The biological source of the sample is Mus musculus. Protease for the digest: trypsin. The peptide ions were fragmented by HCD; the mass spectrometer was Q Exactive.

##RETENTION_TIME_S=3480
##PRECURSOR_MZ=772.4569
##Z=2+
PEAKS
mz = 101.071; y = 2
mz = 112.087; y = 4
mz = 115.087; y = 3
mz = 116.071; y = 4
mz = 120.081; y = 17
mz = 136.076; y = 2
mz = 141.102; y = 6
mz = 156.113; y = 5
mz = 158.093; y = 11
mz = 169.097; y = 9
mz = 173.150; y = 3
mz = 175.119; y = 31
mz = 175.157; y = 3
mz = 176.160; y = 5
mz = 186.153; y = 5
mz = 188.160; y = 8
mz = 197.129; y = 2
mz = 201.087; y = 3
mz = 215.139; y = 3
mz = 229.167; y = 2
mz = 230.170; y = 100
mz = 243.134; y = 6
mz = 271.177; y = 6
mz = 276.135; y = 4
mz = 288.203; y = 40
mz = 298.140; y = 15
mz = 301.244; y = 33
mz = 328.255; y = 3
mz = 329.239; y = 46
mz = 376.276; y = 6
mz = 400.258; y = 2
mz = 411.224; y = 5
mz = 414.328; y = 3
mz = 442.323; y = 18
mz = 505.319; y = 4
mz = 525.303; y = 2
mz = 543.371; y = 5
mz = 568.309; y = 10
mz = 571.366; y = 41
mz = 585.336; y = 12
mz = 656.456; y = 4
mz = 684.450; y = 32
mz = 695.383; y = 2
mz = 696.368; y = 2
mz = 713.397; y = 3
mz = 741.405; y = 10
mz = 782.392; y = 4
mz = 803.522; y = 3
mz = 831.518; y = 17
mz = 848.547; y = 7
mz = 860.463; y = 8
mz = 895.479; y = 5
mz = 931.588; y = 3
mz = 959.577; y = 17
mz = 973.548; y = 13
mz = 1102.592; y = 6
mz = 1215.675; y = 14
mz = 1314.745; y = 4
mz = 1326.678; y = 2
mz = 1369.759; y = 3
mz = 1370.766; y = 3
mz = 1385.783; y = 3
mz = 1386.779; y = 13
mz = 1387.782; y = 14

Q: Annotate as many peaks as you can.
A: 175.12 (y1), 288.20 (y2), 585.34 (y5), 713.40 (y6), 860.46 (y7), 973.55 (y8), 1102.59 (y9), 1215.68 (y10), 329.24 (b1), 442.32 (b2), 571.37 (b3), 684.45 (b4), 831.52 (b5), 959.58 (b6), 158.09 (y1-NH3), 271.18 (y2-NH3), 568.31 (y5-NH3), 695.38 (y6-H2O), 696.37 (y6-NH3), 301.24 (a1), 414.33 (a2), 543.37 (a3), 656.46 (a4), 803.52 (a5), 931.59 (a6), 141.10 (PA-CO internal), 169.10 (PA internal), 201.09 (AE internal), 215.14 (LE-CO internal), 243.13 (LE internal), 276.14 (FQ internal), 298.14 (PAE internal), 411.22 (PAEL internal), 101.07 (immonium Q), 112.09 (immonium R-NH3), 120.08 (immonium F), 230.17 (whole tag)

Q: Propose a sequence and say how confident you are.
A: [TMT6plex]-VLELFQPAELR
Posterior probability: 0.99
Alternatives: -

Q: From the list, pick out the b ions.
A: b1, b2, b3, b4, b5 and b6.

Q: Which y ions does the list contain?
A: y1, y2, y5, y6, y7, y8, y9 and y10.

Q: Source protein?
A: Hect domain and RLD 3 (Herc3, A6H6S0), residues 921 to 931; it is shared, with other genes numbering 1.